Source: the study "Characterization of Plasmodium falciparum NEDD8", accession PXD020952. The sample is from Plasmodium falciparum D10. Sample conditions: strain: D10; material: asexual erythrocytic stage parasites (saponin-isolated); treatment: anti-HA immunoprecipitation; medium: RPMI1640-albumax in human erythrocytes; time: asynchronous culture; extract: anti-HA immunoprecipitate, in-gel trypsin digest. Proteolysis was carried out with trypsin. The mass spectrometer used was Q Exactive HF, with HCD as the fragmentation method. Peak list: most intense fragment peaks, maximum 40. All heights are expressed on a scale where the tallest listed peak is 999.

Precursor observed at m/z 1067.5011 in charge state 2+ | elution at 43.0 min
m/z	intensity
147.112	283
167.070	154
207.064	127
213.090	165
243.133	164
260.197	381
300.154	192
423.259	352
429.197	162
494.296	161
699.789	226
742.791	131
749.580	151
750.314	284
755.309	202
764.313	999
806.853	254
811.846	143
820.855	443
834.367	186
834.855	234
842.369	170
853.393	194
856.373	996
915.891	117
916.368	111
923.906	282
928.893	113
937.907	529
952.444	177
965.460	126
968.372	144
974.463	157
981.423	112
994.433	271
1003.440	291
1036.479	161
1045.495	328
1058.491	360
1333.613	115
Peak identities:
- y1+, 147.112
- y2+, 260.197
- b3+, 300.154
- y3+, 423.259
- b4+, 429.197
- y4+, 494.296
- y16-H2O++, 965.460
- b8+, 968.372
- y16++, 974.463
- p-H2O++, 1058.491
- y11+, 1333.613
Peptide candidates:
* ADLEMQIESLTEELAYLK with a calcium ion in place of two protons (+37.947 Da); the site is not settled (90%)
Species: Homo sapiens